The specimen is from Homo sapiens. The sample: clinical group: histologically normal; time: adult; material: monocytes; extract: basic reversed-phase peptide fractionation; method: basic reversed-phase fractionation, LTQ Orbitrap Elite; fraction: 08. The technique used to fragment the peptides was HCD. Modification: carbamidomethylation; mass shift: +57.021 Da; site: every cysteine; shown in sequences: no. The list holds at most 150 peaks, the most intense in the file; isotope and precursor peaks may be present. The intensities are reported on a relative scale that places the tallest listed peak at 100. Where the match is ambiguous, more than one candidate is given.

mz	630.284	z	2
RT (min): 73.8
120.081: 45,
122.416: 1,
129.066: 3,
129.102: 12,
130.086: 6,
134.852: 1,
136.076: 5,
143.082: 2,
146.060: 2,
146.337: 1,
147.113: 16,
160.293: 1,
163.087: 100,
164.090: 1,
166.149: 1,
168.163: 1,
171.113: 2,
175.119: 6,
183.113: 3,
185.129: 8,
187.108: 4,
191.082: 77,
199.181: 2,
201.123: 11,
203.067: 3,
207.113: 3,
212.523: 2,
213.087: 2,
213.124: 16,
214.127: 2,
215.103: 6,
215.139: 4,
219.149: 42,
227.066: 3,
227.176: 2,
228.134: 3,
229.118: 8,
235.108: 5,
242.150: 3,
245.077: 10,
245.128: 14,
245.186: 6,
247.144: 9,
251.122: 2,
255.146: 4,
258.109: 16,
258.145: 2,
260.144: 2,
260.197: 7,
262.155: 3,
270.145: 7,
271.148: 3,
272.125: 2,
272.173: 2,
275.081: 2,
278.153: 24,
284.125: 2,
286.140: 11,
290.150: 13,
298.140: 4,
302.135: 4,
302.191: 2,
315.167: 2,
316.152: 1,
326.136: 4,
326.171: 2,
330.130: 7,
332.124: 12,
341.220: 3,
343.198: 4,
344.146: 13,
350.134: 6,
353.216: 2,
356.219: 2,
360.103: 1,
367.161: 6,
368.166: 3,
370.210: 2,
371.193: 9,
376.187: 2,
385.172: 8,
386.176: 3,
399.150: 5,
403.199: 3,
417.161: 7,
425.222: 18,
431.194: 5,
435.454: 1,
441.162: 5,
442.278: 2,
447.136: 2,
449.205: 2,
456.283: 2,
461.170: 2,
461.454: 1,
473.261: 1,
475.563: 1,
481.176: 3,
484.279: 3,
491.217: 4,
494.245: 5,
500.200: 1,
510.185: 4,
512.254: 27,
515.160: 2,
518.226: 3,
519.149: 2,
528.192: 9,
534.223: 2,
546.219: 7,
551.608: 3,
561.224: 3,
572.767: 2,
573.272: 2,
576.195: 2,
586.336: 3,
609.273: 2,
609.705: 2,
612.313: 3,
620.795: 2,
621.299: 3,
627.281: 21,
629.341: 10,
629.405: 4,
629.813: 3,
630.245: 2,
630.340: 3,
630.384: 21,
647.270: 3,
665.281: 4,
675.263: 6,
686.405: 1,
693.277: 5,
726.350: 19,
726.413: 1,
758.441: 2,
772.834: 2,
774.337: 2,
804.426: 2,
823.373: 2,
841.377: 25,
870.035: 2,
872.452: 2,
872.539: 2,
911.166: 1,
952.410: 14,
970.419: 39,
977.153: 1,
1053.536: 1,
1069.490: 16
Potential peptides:
1) [Carbamyl]-FVEDVDSFMK	almost certain, 99%
Chemical formula: C56H82N12O19S
Matched intensity: 59%
Bond coverage: 9 of 9
Source protein: Prefoldin subunit 3 (VBP1, P61758)
Location: 30-39
Residues whose order the peaks leave open: none
Labelled peaks: 163.09 -> a1 | 191.08 -> b1 | 120.08 -> imm. F | 970.42 -> y8 | 512.25 -> y4 | 841.38 -> y7 | 278.15 -> y2 | 627.28 -> y5 | 726.35 -> y6 | 425.22 -> y3 | 147.11 -> y1 | 1069.49 -> y9 | 952.41 -> y8-H2O | 344.15 -> internal-VED | 290.15 -> b2 | 129.10 -> y1-H2O | 332.12 -> internal-DSF-H2O | 201.12 -> internal-VE-CO | 245.08 -> internal-ED | 229.12 -> internal-VE | 330.13 -> internal-DVD | 417.16 -> internal-DVDS | 350.13 -> internal-DSF | 215.10 -> internal-DV | 130.09 -> y1-NH3 | 235.11 -> internal-SF | 494.25 -> y4-H2O | 326.14 -> internal-VED-H2O | 187.11 -> internal-DV-CO | 302.14 -> internal-VDS | 203.07 -> internal-DS | 207.11 -> internal-SF-CO | 227.07 -> internal-ED-H2O | 481.18 -> internal-DSFM | 262.16 -> a2 | 449.21 -> internal-VDSF | 609.27 -> y5-H2O | 284.13 -> internal-VDS-H2O | 260.14 -> y2-H2O | 534.22 -> b4 | 823.37 -> y7-H2O | 164.09 -> a1 iso1